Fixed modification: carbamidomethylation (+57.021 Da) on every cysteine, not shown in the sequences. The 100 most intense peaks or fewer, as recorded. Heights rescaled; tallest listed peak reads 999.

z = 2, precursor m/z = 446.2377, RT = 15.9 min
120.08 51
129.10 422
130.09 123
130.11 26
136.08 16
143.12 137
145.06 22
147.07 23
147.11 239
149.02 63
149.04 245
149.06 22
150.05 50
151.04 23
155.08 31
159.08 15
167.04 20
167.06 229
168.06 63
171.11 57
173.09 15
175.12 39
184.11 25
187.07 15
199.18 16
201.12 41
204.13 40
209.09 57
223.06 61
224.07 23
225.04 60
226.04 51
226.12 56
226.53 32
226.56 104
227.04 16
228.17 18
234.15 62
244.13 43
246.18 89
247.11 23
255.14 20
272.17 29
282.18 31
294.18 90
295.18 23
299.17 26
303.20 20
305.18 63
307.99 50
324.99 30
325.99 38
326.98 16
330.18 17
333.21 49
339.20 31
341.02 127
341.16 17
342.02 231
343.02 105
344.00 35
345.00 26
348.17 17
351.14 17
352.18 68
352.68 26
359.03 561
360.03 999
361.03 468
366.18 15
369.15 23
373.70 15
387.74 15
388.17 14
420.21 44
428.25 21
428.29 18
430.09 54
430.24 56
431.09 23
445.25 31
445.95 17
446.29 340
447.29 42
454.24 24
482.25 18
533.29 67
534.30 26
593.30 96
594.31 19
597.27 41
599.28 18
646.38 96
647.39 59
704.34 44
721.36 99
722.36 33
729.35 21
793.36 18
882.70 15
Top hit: AVQYASPR
Confidence: fairly confident, 90%
Modifications: none
Molecular formula: C39H62N12O12
Matched intensity: 10%
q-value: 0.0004
Precursor neutral mass: 890.461 Da
Identified fragments: 136.08 = Y immonium, 143.12 = a(2), 171.11 = b(2), 175.12 = y(1), 255.14 = y(2)-NH3, 272.17 = y(2), 299.17 = b(3), 352.18 = y(6)-H2O++, 352.68 = y(6)-H2O++ iso1, 430.24 = y(4), 593.30 = y(5), 594.31 = y(5) iso1, 704.34 = y(6)-NH3, 721.36 = y(6), 722.36 = y(6) iso1
Further peaks fit a co-eluting peptide: DKLLDASK, charge 2, m/z 445.25; its peaks: 147.11 = y(1), 234.15 = y(2), 244.13 = b(2), 305.18 = y(3), 420.21 = y(4), 533.29 = y(5), 646.38 = y(6)

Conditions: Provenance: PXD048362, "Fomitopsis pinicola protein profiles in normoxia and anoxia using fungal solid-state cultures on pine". The material is from Fomitopsis pinicola. Proteins were digested with trypsin. Mass spectrometer: Orbitrap Exploris 480.